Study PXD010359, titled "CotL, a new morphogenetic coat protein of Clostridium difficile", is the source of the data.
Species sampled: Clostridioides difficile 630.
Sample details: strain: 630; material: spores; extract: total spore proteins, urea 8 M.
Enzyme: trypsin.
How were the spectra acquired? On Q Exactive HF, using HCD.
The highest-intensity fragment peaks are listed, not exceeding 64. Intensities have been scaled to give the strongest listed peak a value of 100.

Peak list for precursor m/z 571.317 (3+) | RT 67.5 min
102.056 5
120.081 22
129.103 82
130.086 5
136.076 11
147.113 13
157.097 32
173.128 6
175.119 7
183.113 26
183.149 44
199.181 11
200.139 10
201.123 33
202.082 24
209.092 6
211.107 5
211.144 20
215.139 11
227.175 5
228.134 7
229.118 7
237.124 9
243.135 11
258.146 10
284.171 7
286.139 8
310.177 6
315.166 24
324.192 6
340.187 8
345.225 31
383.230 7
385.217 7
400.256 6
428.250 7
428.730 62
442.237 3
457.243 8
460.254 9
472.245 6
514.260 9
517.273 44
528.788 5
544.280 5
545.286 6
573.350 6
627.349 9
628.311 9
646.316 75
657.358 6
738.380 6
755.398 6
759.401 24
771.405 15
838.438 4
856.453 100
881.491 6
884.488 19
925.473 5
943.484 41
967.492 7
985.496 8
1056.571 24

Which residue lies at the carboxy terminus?
K, lysine.

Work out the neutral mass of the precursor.
The expression (m/z − 1.00728) × 3 evaluates to 1710.929 Da.

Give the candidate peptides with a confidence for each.
EVLSNIISTQIETHK
Est. probability: 0.90

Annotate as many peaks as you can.
- y7, 856.453
- y1-H2O, 129.103
- y7++, 428.730
- y8, 943.484
- a2, 201.123
- y9, 1056.571
- internal LSN, 315.166
- y1, 147.113
- y5, 627.349
- y4, 514.260
- y3, 385.217
- b2, 229.118
- internal LSNI, 428.250
- y2, 284.171
- b3-H2O, 324.192
- y6, 755.398
- y6-NH3, 738.380
- y8++, 472.245
- y1-NH3, 130.086
- y8-H2O, 925.473
- y9++, 528.788
- b2-H2O, 211.107
- a1, 102.056
- y7-H2O, 838.438

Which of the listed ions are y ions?
y1, y2, y3, y4, y5, y6, y7, y8 and y9.

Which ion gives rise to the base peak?
Identity of m/z 856.453: y7 - the last 7 residues (TQIETHK), charge 1+.

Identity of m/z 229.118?
Peak m/z 229.118 -> b2: the first 2 residues (EV), charge 1+.

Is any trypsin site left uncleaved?
No missed cleavages.